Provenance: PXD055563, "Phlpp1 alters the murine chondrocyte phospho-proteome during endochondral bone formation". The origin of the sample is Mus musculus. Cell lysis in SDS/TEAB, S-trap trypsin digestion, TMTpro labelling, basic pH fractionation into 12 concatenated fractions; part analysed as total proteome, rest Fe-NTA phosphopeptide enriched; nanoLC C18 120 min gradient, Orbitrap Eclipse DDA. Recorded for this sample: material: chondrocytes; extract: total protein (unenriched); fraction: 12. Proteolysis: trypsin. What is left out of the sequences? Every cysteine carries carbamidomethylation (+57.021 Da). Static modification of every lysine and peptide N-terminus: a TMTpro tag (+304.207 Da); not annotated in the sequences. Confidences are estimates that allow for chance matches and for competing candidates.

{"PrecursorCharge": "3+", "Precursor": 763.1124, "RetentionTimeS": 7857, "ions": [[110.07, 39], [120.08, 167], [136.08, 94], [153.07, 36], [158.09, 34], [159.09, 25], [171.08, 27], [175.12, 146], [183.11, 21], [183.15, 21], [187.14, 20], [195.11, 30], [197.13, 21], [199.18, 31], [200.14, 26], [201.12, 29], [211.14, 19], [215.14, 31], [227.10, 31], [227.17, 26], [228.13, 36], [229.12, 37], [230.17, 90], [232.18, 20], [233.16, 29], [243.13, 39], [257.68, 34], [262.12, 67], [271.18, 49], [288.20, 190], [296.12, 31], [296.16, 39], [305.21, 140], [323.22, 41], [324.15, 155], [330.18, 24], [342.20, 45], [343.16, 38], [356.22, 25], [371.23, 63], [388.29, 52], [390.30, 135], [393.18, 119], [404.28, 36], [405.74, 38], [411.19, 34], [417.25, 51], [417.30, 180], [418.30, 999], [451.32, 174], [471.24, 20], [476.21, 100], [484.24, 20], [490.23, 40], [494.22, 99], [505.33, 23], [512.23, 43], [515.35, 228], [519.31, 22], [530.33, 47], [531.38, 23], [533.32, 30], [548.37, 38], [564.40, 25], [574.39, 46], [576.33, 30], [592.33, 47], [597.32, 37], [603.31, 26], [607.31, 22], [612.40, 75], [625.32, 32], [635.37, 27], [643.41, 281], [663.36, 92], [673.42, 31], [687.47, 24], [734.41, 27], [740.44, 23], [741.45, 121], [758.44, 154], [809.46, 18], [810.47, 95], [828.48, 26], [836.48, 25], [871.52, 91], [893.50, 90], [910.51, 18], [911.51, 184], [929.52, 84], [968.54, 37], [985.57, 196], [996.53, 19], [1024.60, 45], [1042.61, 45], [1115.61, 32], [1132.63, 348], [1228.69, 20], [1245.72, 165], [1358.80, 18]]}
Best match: IPPESTLIFNIDLLEIR [99%]
Error: -0.3 ppm | Matched intensity: 69% | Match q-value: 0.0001 | Protein: Peptidyl-prolyl cis-trans isomerase FKBP14 (Fkbp14, P59024) | Organism: Mus musculus
Interpreted peaks: 120.08 F immonium | 158.09 y1-NH3 | 175.12 y1 | 187.14 TL-CO internal | 195.11 PP internal | 197.13 TL-H2O internal | 199.18 LI-CO internal | 200.14 NI-CO internal | 201.12 ID-CO internal | 215.14 TL internal | 227.10 PE internal | 227.17 LI internal | 228.13 NI internal | 229.12 ID internal | 243.13 LE internal | 262.12 FN internal | 271.18 y2-NH3 | 288.20 y2 | 305.21 intact tag | 324.15 PPE internal | 342.20 IDL internal | 343.16 NID internal | 356.22 LLE internal | 390.30 a1 | 411.19 PPES internal | 417.25 y3 | 418.30 b1 | 471.24 DLLE internal | 490.23 FNID internal | 512.23 PPEST internal | 515.35 b2 | 530.33 y4 | 612.40 b3 | 625.32 PPESTL internal | 643.41 y5 | 741.45 b4 | 758.44 y6 | 810.47 b5-H2O | 828.48 b5 | 871.52 y7 | 911.51 b6-H2O | 929.52 b6 | 968.54 y8-NH3 | 985.57 y8 | 1024.60 b7-H2O | 1042.61 b7 | 1115.61 y9-NH3 | 1132.63 y9 | 1228.69 y10-NH3 | 1245.72 y10 | 1358.80 y11